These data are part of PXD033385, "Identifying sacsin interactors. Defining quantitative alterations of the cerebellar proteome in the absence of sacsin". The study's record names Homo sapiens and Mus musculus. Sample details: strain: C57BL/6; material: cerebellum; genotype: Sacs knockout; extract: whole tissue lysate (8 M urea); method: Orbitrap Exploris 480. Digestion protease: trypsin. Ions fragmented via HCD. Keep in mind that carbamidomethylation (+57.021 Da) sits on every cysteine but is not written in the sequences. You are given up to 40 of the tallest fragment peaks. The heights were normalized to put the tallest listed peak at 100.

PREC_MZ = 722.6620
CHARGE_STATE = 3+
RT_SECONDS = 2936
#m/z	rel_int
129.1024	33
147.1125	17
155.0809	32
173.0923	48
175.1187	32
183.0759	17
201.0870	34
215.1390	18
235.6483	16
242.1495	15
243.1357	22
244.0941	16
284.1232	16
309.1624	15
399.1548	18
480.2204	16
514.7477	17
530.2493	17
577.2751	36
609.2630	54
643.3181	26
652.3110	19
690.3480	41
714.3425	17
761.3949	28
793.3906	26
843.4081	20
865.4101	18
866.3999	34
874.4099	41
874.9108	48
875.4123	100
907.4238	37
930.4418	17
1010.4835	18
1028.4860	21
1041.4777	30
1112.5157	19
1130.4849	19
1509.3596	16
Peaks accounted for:
175.1187,y1
480.2204,y3
609.2630,y4
793.3906,y6
907.4238,y7
875.4123,y14²⁺
201.0870,b2
930.4418,b8
866.3999,y14-H2O²⁺
183.0759,b2-H2O
284.1232,b3-H2O
399.1548,b4-H2O
652.3110,b6-H2O
173.0923,a2
215.1390,internal IE-CO
243.1357,internal IE
244.0941,internal EN
643.3181,internal PRPYE
Peptide: EATDPRPYEAENAIESW[Dioxidation]R
Chance of being right: 85%
Other possibilities: none in contention
Modifications: dioxidation on W17 | Elemental formula: C92H136N26O35 | Source protein: F-actin-capping protein subunit alpha-2 (Capza2, P47754) | Position in protein: 104-121 | Species: Mus musculus | Order taken from the database: E1-A2, T3-D4, P5-Y8, E9-E11, A13-I14, S16-W17